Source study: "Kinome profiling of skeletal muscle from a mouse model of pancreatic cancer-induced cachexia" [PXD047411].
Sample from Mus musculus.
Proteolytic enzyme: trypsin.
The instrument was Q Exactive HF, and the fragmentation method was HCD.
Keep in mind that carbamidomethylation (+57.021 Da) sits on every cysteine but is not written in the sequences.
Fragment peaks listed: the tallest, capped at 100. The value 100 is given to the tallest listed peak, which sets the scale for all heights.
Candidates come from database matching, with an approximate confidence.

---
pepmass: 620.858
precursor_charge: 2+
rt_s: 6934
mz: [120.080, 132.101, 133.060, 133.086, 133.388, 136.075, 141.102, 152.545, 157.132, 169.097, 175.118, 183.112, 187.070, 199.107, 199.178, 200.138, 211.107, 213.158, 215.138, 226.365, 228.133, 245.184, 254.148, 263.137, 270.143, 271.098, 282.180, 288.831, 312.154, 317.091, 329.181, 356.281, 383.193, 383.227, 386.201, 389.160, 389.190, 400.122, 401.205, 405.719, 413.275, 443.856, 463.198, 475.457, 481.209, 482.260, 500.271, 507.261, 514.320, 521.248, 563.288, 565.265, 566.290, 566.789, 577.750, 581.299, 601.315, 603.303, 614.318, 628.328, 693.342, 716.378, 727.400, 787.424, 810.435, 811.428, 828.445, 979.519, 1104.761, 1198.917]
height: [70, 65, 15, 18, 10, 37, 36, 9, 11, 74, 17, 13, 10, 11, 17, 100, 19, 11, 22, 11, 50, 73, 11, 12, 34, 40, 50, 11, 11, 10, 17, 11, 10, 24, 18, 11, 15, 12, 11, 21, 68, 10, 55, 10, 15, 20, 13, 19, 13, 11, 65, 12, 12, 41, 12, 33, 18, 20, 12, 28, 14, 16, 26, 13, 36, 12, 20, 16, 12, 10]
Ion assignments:
y1: 132.101
a2: 200.138
b2-NH3: 211.107
b2: 228.133
y2: 245.184
int. TPA: 270.143
int. PAL: 282.180
b3-NH3: 312.154
b3: 329.181
int. TPAL: 383.227
b4: 386.201
int. TGLE: 401.205
y4: 413.275
b5-NH3: 482.260
y5: 514.320
b6: 628.328
b7: 727.400
b8-H2O: 810.435
b8: 828.445
Peptide call: NLTGLEVTPALL (99%)
Molecular formula: C56H97N13O18 | Calculated monoisotopic mass: 1239.7075 Da | Cleavages seen: 8 of 11 | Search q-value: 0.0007 | Source protein: Nebulin (Neb, A0A571BF58) | Protein positions: 6708-6719 | Species: Mus musculus | Measured neutral mass: 1239.701 Da